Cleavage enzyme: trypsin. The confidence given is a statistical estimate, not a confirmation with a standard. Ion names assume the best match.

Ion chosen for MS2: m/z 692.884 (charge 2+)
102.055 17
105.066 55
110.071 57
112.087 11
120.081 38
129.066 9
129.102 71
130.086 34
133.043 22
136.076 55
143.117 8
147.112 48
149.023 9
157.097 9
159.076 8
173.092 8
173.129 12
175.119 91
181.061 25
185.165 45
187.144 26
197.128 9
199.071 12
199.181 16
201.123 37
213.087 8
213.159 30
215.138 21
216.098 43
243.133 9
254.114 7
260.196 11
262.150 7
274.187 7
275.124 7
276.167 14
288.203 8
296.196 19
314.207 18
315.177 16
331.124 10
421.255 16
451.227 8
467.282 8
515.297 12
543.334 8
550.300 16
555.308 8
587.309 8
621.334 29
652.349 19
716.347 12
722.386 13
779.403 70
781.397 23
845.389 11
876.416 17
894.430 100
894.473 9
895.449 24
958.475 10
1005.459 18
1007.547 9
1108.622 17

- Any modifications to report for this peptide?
  Yes. To report: oxidation on M8.

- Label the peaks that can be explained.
  - 175.119: y1 +R
- 716.347: y5
- 845.389: y6 +E
- 958.475: y7 +L
- 213.159: b2 +LV
- 314.207: b3 +T
- 652.349: y5-CH4SO
- 781.397: y6-CH4SO
- 894.473: y7-CH4SO
- 296.196: b3-H2O
- 185.165: a2
- 102.055: imm E
- 110.071: imm H
- 112.087: imm R-NH3

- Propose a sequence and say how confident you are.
  LVTLLEHM(ox)KER
ID confidence: 99%

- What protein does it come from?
  Putative sj-Ts4 protein (A0A3Q0KCB2), residues 231 to 241 (shared; other genes: 1).

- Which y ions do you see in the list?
  y1, y5, y6 and y7.

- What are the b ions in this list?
  b2 and b3.

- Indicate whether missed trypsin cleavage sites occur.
  The missed-cleavage count is 1, with no cut after K9.